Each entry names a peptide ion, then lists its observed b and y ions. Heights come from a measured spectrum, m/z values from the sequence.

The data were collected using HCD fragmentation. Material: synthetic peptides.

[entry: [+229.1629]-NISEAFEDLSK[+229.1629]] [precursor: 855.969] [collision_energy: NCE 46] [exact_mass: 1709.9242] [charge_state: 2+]
|ProductMz|relative abundance|Annotation|
|:---|:---|:---|
|344.213|100|b1|
|376.276|19|y1|
|457.297|24|b2|
|463.308|18|y2|
|544.329|21|b3|
|576.392|15|y3|
|673.372|26|b4|
|691.419|5|y4|
|744.409|12|b5|
|820.461|2|y5|
|891.477|3|b6|
|967.530|2|y6|
|1020.520|2|b7|
|1038.567|1|y7|
|1135.547|5|b8|

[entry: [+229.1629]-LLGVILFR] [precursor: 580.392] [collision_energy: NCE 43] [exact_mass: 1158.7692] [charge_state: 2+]
|ProductMz|relative abundance|Annotation|
|:---|:---|:---|
|175.119|80|y1|
|322.187|11|y2|
|343.254|47|b1|
|435.271|8|y3|
|456.338|16|b2|
|513.360|53|b3|
|548.355|7|y4|
|612.428|100|b4|
|647.424|3|y5|
|704.445|20|y6|
|725.512|57|b5|
|817.529|27|y7|
|838.596|14|b6|

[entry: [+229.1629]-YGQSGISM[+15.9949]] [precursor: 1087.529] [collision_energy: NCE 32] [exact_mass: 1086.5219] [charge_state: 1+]
|ProductMz|relative abundance|Annotation|
|:---|:---|:---|
|253.085|8|y2|
|393.234|44|b1|
|450.255|26|b2|
|510.223|2|y5|
|578.314|68|b3|
|665.346|48|b4|
|722.367|96|b5|
|835.451|100|b6|
|922.483|60|b7|

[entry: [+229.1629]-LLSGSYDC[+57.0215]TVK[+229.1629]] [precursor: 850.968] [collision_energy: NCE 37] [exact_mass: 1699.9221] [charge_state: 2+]
|ProductMz|relative abundance|Annotation|
|:---|:---|:---|
|343.254|100|b1|
|376.276|80|y1|
|456.338|44|b2|
|475.344|21|y2|
|543.370|19|b3|
|576.392|12|y3|
|600.392|10|b4|
|687.424|14|b5|
|736.422|29|y4|
|850.487|4|b6|
|965.514|18|b7|
|1014.513|3|y6|
|1101.545|3|y7|
|1125.545|5|b8|
|1158.566|6|y8|
|1226.592|4|b9|
|1245.598|9|y9|
|1325.661|3|b10|
|1358.682|6|y10|

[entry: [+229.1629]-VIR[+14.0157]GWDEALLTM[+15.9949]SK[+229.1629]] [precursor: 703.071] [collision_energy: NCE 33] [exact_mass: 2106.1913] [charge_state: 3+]
|ProductMz|relative abundance|Annotation|
|:---|:---|:---|
|305.675|4|y3 2+|
|306.723|3|b3 2+|
|329.239|3|b1|
|335.234|1|b4 2+|
|356.199|15|y4 2+|
|376.276|18|y1|
|412.741|6|y5 2+|
|428.274|2|b5 2+|
|442.323|2|b2|
|463.308|38|y2|
|469.283|2|y6 2+|
|485.787|77|b6 2+|
|550.309|27|b7 2+|
|585.827|42|b8 2+|
|610.343|22|y3|
|642.369|100|b9 2+|
|698.911|83|b10 2+|
|711.391|39|y4|
|749.435|28|b11 2+|
|822.953|4|b12 2+|
|824.475|15|y5|
|889.987|2|y13 2+|
|937.559|2|y6|
|970.567|3|b6|
|1008.596|3|y7|
|1099.610|3|b7|
|1137.639|7|y8|
|1170.647|7|b8|
|1283.731|10|b9|
|1396.815|6|b10|

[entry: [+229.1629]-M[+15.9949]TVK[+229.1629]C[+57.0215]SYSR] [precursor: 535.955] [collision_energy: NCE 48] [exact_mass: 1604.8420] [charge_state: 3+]
|ProductMz|relative abundance|Annotation|
|:---|:---|:---|
|175.119|81|y1|
|262.151|12|y2|
|377.206|2|b1|
|425.214|10|y3|
|467.793|5|b4 2+|
|478.253|9|b2|
|512.246|15|y4|
|547.809|3|b5 2+|
|564.805|100|y7 2+|
|577.322|5|b3|
|615.329|17|y8 2+|
|672.277|11|y5|
|1029.535|3|y6|

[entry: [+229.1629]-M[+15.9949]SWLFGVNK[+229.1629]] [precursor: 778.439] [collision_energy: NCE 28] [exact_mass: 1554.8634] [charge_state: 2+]
|ProductMz|relative abundance|Annotation|
|:---|:---|:---|
|376.276|69|y1|
|377.206|37|b1|
|464.238|22|b2|
|490.319|64|y2|
|589.387|22|y3|
|646.409|100|y4|
|650.317|25|b3|
|763.401|61|b4|
|793.477|98|y5|
|906.561|66|y6|
|910.469|37|b5|
|1066.559|25|b7|
|1092.640|22|y7|
|1179.672|51|y8|

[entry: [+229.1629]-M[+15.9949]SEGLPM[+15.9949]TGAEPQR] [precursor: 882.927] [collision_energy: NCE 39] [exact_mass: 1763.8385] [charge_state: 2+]
|ProductMz|relative abundance|Annotation|
|:---|:---|:---|
|175.119|38|y1|
|303.178|2|y2|
|377.206|11|b1|
|400.230|100|y3|
|464.238|3|b2|
|501.737|1|y9 2+|
|529.273|30|y4|
|593.280|7|b3|
|600.310|5|y5|
|650.302|10|b4|
|657.331|39|y6|
|758.379|12|y7|
|763.386|21|b5|
|1002.467|8|y9|
|1165.543|1|b9|
|1172.573|4|y11|
|1301.615|6|y12|
|1388.647|2|y13|

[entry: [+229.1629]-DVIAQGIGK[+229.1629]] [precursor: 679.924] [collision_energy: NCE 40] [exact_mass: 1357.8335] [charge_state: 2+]
|ProductMz|relative abundance|Annotation|
|:---|:---|:---|
|345.197|100|b1|
|376.276|2|y1|
|433.297|6|y2|
|444.266|45|b2|
|546.381|40|y3|
|603.403|4|y4|
|731.461|2|y5|
|802.498|3|y6|
|813.467|16|b6|
|915.582|14|y7|
|1014.651|8|y8|

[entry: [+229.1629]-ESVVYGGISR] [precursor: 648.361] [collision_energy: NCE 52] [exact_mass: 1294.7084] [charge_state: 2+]
|ProductMz|relative abundance|Annotation|
|:---|:---|:---|
|175.119|83|y1|
|262.151|14|y2|
|359.213|60|b1|
|432.257|5|y4|
|446.245|100|b2|
|489.278|9|y5|
|545.313|87|b3|
|644.382|46|b4|
|652.341|10|y6|
|751.410|4|y7|
|807.445|7|b5|
|864.466|7|b6|